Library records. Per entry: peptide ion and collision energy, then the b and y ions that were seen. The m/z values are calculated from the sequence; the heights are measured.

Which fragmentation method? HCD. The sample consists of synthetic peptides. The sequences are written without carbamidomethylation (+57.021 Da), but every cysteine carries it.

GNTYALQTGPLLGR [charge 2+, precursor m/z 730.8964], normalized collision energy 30
172.072 16 b2
175.119 8 y1
232.140 35 y2
273.119 33 b3
345.224 16 y3
436.183 5 b4
477.790 2 y9 2+
507.220 13 b5
555.361 25 y5
612.383 76 y6
620.304 9 b6
713.430 98 y7
841.489 100 y8
849.410 2 b8
954.573 97 y9
1025.610 98 y10
1188.674 29 y11
1289.721 5 y12

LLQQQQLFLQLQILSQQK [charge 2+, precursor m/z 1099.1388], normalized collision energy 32
147.113 23 y1
227.175 54 b2
275.171 20 y2
355.234 60 b3
403.230 17 y3
483.293 40 b4
490.262 100 y4
603.346 78 y5
611.351 16 b5
716.430 44 y6
739.410 28 b6
844.489 47 y7
852.494 16 b7
957.573 61 y8
999.562 20 b8
1085.631 64 y9
1112.646 17 b9
1198.715 59 y10
1345.784 69 y11
1458.868 43 y12
1586.927 20 y13

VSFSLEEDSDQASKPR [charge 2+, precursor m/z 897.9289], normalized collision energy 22
272.172 100 y2
400.267 12 y3
421.208 8 b4
487.299 12 y4
558.336 29 y5
663.335 13 b6
686.394 69 y6
731.344 16 y13 2+
804.879 69 y14 2+
848.395 27 y15 2+
888.453 100 y8
907.404 48 b8
1003.480 36 y9
1109.463 55 b10
1132.523 53 y10
1237.522 14 b11
1261.566 65 y11
1395.591 14 b13
1523.686 12 b14

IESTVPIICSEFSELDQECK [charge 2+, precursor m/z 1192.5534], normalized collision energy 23
243.134 4 b2
307.143 7 y2
330.166 2 b3
431.214 8 b4
436.186 5 y3
530.282 82 b5
564.245 6 y4
627.335 2 b6
679.272 12 y5
740.419 8 b7
792.356 8 y6
853.503 5 b8
921.398 4 y7
927.916 100 y15 2+
977.450 12 y16 2+
1008.430 9 y8
1013.534 5 b9
1027.974 5 y17 2+
1071.490 19 y18 2+
1100.566 2 b10
1155.499 8 y9
1229.608 2 b11
1284.541 4 y10
1371.573 9 y11
1376.677 1 b12
1531.604 18 y12
1644.688 9 y13
1854.825 39 y15

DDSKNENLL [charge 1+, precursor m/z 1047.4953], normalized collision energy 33
231.061 25 b2
318.093 26 b3
446.188 39 b4
560.231 87 b5
689.274 100 b6
730.409 15 y6
803.317 48 b7
817.441 33 y7
916.401 55 b8
932.468 12 y8

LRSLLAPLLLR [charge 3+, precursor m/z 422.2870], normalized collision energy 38
175.119 43 y1
270.192 11 b2
288.203 16 y2
306.216 24 y5 2+
357.224 22 b3
401.287 70 y3
470.309 53 b4
514.371 87 y4
583.393 75 b5
611.424 100 y5
654.430 40 b6

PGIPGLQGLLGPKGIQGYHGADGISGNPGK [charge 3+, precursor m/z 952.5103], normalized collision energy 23
147.113 13 y1
155.081 48 b2
268.166 46 b3
301.187 58 y3
365.218 8 b4
415.230 6 y4
535.324 8 b6
555.270 13 y12 2+
559.283 9 y6
663.382 8 b7
665.313 5 y14 2+
729.389 32 y8
814.395 10 y17 2+
833.488 9 b9
915.453 15 y10
926.969 15 y19 2+
942.528 17 b19 2+
955.479 50 y20 2+
972.474 20 y11
1006.557 11 b21 2+
1012.021 25 y21 2+
1064.071 10 b22 2+
1068.563 6 y22 2+
1097.074 27 y23 2+
1109.533 9 y12
1161.104 27 y24 2+
1217.646 6 y25 2+
1221.150 9 b26 2+
1246.156 13 y26 2+
1278.172 48 b27 2+
1294.683 100 y27 2+
1379.735 9 y29 2+

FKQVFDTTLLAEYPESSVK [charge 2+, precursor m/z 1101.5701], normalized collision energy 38
147.113 21 y1
246.181 11 y2
276.171 48 b2
333.213 17 y3
404.229 62 b3
420.245 46 y4
503.298 13 b4
549.288 7 y5
597.332 5 b10 2+
646.341 100 y6
650.366 6 b5
809.404 29 y7
938.447 8 y8
1009.484 16 y9
1122.568 7 y10
1699.843 5 y15

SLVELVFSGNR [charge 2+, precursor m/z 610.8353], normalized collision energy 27
175.119 3 y1
201.123 71 b2
289.162 2 y2
290.646 1 y5 2+
300.192 29 b3
340.180 1 y6 2+
346.183 18 y3
396.722 2 y7 2+
429.234 31 b4
433.215 35 y4
461.243 1 y8 2+
510.777 5 y9 2+
542.318 23 b5
567.319 1 y10 2+
580.284 100 y5
641.387 8 b6
679.352 77 y6
788.455 1 b7
792.436 48 y7
875.487 1 b8
921.479 58 y8
1020.547 25 y9